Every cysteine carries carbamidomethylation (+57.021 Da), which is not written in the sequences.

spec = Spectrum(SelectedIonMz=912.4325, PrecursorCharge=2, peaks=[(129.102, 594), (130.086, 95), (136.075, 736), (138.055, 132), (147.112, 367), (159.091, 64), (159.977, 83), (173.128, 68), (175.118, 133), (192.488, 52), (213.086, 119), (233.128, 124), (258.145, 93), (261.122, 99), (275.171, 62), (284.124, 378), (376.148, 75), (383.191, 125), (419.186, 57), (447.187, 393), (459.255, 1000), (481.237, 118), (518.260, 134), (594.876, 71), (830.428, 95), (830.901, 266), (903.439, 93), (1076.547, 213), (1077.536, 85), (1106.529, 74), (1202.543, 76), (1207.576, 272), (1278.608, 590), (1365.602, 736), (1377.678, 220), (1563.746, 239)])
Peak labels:
- 147.112: y1 +K
- 275.171: y2 +Q
- 459.255: y4 +PS
- 1106.529: y9
- 1207.576: y10 +T
- 1278.608: y11 +A
- 1377.678: y12 +V
- 1563.746: y14 +DA
- 830.901: y15^2 +P
- 261.122: b2 +YP
- 376.148: b3 +D
- 447.187: b4 +A
- 1365.602: b12
- 129.102: y1-H2O
- 130.086: y1-NH3
- 258.145: y2-NH3
- 233.128: a2
- 213.086: PD internal
- 284.124: PDA internal
- 383.191: PDAV internal
- 136.075: immonium Y
- 159.091: immonium W
Best match: YPDAVATWLNPDPSQK with a sodium ion in place of a proton (+21.982 Da); the site is not settled [90%]
Protein: Osteopontin (SPP1, P10451) | Position in protein: 36-51 | Protein's organism: Homo sapiens | Measured neutral mass: 1822.850 Da

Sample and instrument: Sample origin: Homo sapiens. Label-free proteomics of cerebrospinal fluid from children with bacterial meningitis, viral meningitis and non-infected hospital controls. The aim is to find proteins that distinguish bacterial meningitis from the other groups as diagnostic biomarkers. Experimental condition: material: cerebrospinal fluid. Enzymatic digestion was performed using trypsin. For these measurements the instrument was Q Exactive. Where isotope peaks gave a fragment's charge, it was converted to its singly charged m/z.